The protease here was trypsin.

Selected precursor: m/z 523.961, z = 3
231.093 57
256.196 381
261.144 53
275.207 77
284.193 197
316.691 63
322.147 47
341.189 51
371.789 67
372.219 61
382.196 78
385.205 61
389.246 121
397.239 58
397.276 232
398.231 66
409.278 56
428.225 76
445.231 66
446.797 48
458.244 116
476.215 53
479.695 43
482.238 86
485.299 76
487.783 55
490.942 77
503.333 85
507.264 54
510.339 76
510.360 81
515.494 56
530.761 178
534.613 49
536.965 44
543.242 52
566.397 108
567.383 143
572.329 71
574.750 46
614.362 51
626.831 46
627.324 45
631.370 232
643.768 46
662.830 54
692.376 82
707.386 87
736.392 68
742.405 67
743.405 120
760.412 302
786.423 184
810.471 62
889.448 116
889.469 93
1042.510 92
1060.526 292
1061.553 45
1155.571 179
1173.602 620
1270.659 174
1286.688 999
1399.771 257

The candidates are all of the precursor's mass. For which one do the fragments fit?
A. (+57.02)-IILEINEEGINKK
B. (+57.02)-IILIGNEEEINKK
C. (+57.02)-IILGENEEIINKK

Choose B, (+57.02)-IILIGNEEEINKK. For the b and y ions, the match counts are 7 for A, 16 for B and 7 for C.

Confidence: good
Peaks accounted for:
a2 256.196
y2 275.207
b2 284.193
y3-NH3 372.219
y3 389.246
b3 397.276
y7^2+ 445.231
y4-NH3 485.299
b4 510.360
y9^2+ 530.761
b5 567.383
y5 631.370
y6-H2O 742.405
y6 760.412
b7 810.471
y7 889.469
y9-H2O 1042.510
y9 1060.526
y10-H2O 1155.571
y10 1173.602
y11 1286.688
y12 1399.771